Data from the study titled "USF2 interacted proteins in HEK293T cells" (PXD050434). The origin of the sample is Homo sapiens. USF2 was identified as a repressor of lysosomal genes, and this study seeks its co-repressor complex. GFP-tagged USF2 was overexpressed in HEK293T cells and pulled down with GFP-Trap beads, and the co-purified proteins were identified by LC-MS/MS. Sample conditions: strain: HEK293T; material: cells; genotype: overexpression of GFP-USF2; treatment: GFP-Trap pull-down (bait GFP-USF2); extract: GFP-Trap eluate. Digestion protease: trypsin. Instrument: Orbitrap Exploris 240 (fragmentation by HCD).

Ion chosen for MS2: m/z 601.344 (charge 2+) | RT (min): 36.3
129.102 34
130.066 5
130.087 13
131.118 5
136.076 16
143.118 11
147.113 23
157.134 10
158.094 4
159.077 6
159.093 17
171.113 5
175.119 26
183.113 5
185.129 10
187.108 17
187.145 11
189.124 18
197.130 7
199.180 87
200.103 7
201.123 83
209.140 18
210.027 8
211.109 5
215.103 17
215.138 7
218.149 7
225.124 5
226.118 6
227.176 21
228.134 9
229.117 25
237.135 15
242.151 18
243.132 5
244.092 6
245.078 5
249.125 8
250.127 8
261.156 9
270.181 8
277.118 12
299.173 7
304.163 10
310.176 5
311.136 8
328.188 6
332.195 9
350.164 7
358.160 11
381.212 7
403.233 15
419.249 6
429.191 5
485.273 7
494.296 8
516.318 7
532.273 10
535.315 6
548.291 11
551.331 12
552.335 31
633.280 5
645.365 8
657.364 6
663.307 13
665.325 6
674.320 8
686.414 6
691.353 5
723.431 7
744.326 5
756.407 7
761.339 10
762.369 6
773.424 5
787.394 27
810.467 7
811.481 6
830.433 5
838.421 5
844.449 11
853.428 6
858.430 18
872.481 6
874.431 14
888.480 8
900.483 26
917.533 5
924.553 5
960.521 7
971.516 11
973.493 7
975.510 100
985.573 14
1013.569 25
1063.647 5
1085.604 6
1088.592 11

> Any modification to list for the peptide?
No, none to report.

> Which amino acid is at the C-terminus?
That is valine (V).

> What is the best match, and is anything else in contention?
IISSDRDLLAV, probability 99%

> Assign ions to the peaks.
y2-18 (171.113), y2 (189.124), a2 (199.180), b2 (227.176), y6 (686.414), b7 (787.394), a8 (872.481), y8 (888.480), b8 (900.483), y9 (975.510), a9 (985.573), b9 (1013.569), y10 (1088.592)

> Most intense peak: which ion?
The peak at m/z 975.510 is y9: the last 9 residues (SSDRDLLAV), charge 1+.

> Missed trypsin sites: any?
1 altogether: after R6.

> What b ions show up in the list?
b2, b7, b8 and b9.

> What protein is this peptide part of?
X-ray repair cross-complementing protein 6 (XRCC6, P12956), residues 75 to 85.